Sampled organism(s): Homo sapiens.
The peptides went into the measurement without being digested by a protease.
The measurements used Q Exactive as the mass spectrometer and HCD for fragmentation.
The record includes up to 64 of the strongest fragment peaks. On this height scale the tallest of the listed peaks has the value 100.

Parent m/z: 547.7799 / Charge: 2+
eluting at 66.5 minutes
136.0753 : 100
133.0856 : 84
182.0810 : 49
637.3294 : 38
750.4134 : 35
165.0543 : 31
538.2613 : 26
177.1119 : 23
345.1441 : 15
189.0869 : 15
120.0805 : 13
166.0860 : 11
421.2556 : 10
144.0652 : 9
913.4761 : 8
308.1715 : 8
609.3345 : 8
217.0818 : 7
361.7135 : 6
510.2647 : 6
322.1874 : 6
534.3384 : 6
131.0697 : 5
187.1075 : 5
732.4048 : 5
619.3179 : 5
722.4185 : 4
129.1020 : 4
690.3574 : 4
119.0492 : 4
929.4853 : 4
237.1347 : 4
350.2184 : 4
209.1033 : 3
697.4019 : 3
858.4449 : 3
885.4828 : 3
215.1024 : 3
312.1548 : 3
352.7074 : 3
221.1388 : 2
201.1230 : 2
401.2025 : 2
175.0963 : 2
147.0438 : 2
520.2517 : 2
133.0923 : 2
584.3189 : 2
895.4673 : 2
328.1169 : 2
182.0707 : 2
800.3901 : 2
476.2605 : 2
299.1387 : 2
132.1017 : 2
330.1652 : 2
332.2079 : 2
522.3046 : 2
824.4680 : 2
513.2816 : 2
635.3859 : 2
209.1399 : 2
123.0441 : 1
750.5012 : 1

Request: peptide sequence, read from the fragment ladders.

Precursor at m/z 547.7799 and 2+, hence neutral mass 1093.545 Da.

Reading the b ions from the N-terminus, with a proton (1.007) as the start:
b2 217.0818: +216.0745 = a gap that fits C + L/I, or D + T, or E + S (order open)
b3 330.1652: +113.0834 = L/I
b4 401.2025: +71.0373 = A
b5 538.2613: +137.0588 = H
b6 637.3294: +99.0681 = V
b7 750.4134: +113.0840 = L/I
b8 913.4761: +163.0627 = Y
What is left from the last b ion to MH+ less water: 163.07 = Y

Sequence with mass gaps: [gap 216.0745]LAHVLYY. Leu and Ile weigh the same, so both are written L.

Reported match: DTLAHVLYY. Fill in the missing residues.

216.0745 Da is DT, whose residues add up to 216.075.
Calculated mass 1093.544 Da; observed 1093.545 Da.

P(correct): 0.99
Peak annotations: 182.0810 [y(1)] | 345.1441 [y(2)] | 217.0818 [b(2)] | 330.1652 [b(3)] | 401.2025 [b(4)] | 538.2613 [b(5)] | 637.3294 [b(6)] | 750.4134 [b(7)] | 913.4761 [b(8)] | 312.1548 [b(3)-H2O] | 520.2517 [b(5)-H2O] | 619.3179 [b(6)-H2O] | 732.4048 [b(7)-H2O] | 895.4673 [b(8)-H2O] | 189.0869 [a(2)] | 510.2647 [a(5)] | 609.3345 [a(6)] | 722.4185 [a(7)] | 885.4828 [a(8)] | 209.1033 [internal AH] | 209.1399 [internal HV-CO] | 237.1347 [internal HV] | 308.1715 [internal AHV] | 322.1874 [internal LAH] | 350.2184 [internal HVL] | 421.2556 [internal LAHV] | 513.2816 [internal HVLY] | 136.0753 [imm(Y)]